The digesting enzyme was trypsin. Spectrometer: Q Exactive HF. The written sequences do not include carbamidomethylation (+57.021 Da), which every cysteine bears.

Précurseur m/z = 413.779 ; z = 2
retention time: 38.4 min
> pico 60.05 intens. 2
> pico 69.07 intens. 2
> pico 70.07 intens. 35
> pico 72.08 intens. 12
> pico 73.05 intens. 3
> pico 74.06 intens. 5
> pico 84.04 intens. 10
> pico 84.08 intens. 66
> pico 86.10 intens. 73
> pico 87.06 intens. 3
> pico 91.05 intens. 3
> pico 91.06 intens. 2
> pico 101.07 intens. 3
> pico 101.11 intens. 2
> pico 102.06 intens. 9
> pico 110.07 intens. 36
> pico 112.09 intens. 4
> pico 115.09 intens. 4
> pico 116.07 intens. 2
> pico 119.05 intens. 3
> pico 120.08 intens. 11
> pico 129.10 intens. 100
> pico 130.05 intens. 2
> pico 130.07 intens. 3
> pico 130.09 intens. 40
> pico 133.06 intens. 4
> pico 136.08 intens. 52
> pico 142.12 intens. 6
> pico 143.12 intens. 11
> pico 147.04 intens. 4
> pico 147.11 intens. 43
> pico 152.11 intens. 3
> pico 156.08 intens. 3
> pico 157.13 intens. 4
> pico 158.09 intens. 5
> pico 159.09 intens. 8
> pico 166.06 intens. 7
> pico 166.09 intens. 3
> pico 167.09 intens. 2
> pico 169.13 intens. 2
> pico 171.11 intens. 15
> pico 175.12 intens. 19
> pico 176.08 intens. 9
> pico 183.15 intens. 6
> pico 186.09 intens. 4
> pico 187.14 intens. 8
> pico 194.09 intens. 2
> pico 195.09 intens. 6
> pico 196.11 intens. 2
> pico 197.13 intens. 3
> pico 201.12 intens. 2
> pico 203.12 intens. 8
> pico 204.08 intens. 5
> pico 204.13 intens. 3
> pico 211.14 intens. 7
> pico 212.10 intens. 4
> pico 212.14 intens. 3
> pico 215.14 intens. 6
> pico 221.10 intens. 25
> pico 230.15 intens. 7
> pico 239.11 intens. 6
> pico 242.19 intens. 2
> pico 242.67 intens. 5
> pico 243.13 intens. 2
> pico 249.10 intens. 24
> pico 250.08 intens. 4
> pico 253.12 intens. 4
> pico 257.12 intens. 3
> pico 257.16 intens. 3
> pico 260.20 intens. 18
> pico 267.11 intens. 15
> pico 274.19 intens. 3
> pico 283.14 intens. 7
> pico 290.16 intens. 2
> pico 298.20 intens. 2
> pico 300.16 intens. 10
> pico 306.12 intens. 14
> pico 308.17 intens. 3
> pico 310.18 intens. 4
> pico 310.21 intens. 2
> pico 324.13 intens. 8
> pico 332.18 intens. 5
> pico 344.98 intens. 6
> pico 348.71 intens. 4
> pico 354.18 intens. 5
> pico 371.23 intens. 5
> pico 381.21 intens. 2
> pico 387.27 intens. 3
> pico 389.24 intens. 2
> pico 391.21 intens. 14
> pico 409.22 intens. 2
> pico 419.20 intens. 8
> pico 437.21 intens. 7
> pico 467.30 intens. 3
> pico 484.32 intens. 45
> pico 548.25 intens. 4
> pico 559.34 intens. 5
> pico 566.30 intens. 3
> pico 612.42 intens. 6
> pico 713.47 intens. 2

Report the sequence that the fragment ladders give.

For the precursor at m/z 413.779 in charge state 2+, the neutral mass is 825.543 Da.

y ions read from the C-terminal end; the starting point is water plus a proton (19.018):
y1 175.12: +156.10 = R
y2 274.19: +99.07 = V
y3 387.27: +113.08 = L/I
y4 484.32: +97.05 = P
y5 612.42: +128.10 = K
y6 713.47: +101.05 = T
Remaining mass between the last y ion and MH+: 113.08 = L/I

LTKPLVR is the matched peptide, and its calculated mass is 825.544 Da. These steps cannot tell L from I.

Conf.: confident
What each peak is: imm. L/I = 86.10, imm. K-NH3 = 84.08, y4+ = 484.32, imm. P = 70.07, y1+ = 175.12, imm. V = 72.08, a2+ = 187.14, b2+ = 215.14, y5+ = 612.42, imm. T = 74.06, y1-NH3+ = 158.09, y4++ = 242.67, imm. R-NH3 = 112.09, y2-NH3+ = 257.16, y4-NH3+ = 467.30, y3+ = 387.27, y2+ = 274.19, b2-H2O+ = 197.13, y6+ = 713.47, int(PLV) = 310.21, imm. K = 101.11, y5-NH3++ = 298.20
Further peaks fit a co-eluting peptide: EHGIEIK (2+), giving y1+ = 147.11, y2+ = 260.20, b2+ = 267.11, b3+ = 324.13, y3+ = 389.24, b4+ = 437.21, y5+ = 559.34